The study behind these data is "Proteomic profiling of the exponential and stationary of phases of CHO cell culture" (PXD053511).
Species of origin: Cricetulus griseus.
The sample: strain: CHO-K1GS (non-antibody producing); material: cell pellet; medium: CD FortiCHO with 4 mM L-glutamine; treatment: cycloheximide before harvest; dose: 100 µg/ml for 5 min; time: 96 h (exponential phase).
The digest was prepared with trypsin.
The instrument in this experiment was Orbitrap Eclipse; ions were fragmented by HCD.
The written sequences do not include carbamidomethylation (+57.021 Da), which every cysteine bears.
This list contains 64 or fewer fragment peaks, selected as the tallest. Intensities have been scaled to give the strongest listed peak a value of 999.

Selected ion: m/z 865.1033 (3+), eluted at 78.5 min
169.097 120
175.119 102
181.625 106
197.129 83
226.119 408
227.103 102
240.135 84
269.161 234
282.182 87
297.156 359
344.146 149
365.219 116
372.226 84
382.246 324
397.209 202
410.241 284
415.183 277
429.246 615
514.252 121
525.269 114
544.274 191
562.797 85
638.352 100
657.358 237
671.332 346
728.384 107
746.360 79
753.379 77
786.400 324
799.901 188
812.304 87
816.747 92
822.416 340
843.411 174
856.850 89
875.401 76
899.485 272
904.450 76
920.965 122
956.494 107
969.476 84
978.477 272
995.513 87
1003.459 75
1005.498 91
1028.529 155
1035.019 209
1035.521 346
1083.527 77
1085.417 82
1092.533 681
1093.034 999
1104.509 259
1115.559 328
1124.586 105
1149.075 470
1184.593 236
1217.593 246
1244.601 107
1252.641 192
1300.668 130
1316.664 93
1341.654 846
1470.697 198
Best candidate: AGPALDLDLEKEPESELELDGPQK
Match probability: 0.99
PTMs: none | Molecular formula: C112H181N27O43 | Calculated monoisotopic mass: 2592.2807 Da | Precursor error: +2.9 ppm | Bond coverage: 19 of 23 | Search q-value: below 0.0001 | Protein match: Equilibrative nucleoside transporter 2 (Slc29a2, G3I2H4) | Location: 256-279 | Neutral mass: 2592.288 Da
Annotated peaks: [(372.226, "y3"), (429.246, "y4"), (544.274, "y5"), (657.358, "y6"), (786.400, "y7"), (899.485, "y8"), (1028.529, "y9"), (1115.559, "y10"), (1244.601, "y11"), (1341.654, "y12"), (671.332, "y12(2+)"), (1470.697, "y13"), (799.901, "y14(2+)"), (920.965, "y16(2+)"), (978.477, "y17(2+)"), (1035.019, "y18(2+)"), (1092.533, "y19(2+)"), (1149.075, "y20(2+)"), (1184.593, "y21(2+)"), (822.416, "y22(3+)"), (226.119, "b3"), (297.156, "b4"), (410.241, "b5"), (525.269, "b6"), (638.352, "b7"), (753.379, "b8"), (995.513, "b10"), (1252.641, "b12"), (904.450, "b17(2+)"), (969.476, "y17-H2O(2+)"), (1083.527, "y19-H2O(2+)"), (269.161, "a4"), (382.246, "a5"), (169.097, "int. PA"), (227.103, "int. EP"), (282.182, "int. PAL"), (344.146, "int. DLD"), (397.209, "int. PALD"), (415.183, "int. ELDG"), (1035.521, "y18(2+) 13C"), (1093.034, "y19(2+) 13C")]